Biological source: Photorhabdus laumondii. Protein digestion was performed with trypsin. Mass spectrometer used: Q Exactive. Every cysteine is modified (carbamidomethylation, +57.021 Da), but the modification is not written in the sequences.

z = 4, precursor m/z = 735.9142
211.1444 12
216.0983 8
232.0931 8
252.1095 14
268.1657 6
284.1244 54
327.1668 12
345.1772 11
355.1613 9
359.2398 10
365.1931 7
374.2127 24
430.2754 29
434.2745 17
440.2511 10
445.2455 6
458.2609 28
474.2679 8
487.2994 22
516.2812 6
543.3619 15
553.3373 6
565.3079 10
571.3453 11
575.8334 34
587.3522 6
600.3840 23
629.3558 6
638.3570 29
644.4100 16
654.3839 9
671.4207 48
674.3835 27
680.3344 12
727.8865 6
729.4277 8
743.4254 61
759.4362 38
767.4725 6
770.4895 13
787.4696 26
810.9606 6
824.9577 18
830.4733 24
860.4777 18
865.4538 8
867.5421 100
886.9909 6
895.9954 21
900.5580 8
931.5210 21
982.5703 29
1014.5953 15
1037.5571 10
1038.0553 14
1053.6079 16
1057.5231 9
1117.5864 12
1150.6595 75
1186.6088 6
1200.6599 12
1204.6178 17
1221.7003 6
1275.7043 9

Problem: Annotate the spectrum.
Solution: 211.14 is int. PL, 252.11 is b2, 268.17 is int. PVA, 284.12 is int. PAD, 355.16 is int. APAD, 365.19 is b3, 374.21 is y3, 434.27 is y8^2+, 445.25 is int. PLYA, 458.26 is b13^3+, 487.30 is y4, 516.28 is int. PLYAA, 565.31 is b5, 575.83 is y11^2+, 600.38 is y5, 629.36 is b12-H2O^2+, 638.36 is b12^2+, 671.42 is y6, 680.33 is b6, 743.43 is b14^2+, 770.49 is y7, 824.96 is b15^2+, 860.48 is b16^2+, 865.45 is b8, 867.54 is y8, 886.99 is b17-H2O^2+, 896.00 is b17^2+, 982.57 is y9, 1037.56 is b20^2+, 1038.06 is b20^2+ isotope, 1053.61 is y10, 1150.66 is y11, 1221.70 is y12, 1275.70 is b12

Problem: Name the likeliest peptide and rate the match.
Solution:
- HNLTVDGKPLSLPLYAAPADPVALLAQR (0.99)
Likely interfering peptide: GNTGENLLSLLEGR, charge 2, m/z 736.89; its peaks: 474.27 is y4, 587.35 is y5, 674.38 is y6, 787.47 is y7, 900.56 is y8, 1014.60 is y9, 1200.66 is y11